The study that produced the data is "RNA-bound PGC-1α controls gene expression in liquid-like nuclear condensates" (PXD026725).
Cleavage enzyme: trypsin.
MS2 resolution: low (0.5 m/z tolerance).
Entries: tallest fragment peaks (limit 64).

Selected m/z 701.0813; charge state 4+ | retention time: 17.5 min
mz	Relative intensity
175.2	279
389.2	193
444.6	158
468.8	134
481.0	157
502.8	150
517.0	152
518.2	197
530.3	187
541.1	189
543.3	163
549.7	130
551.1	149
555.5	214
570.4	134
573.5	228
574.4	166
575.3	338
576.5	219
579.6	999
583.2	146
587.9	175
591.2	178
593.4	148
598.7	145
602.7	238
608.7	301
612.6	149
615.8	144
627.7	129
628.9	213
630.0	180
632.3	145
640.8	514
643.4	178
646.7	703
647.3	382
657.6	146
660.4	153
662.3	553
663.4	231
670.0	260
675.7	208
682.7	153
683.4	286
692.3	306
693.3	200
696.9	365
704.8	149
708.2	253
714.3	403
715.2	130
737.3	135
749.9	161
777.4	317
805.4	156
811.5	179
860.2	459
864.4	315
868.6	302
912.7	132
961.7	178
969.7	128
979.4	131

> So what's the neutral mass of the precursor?
2800.296 Da. Working: subtract the proton mass 1.00728 from the m/z, then multiply by 4.

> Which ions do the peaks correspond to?
y1 175.2, y3 389.2, y4 518.2, y5 575.3, b16³⁺ 579.6, y11²⁺ 591.2, b17³⁺ 608.7, b18³⁺ 646.7, y6 662.3, y6 M+1 663.4, b6 692.3, precursor-H2O⁴⁺ 696.9, b20³⁺ 714.3, y7 777.4, y8 864.4, b16²⁺ 868.6, b18²⁺ 969.7, y9 979.4

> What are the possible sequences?
GRRPKPERPPSTSSSDSDSDSGEVDR
Probability correct: 0.99

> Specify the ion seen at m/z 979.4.
Identity of m/z 979.4: y9 - the last 9 residues (DSDSGEVDR), charge 1+.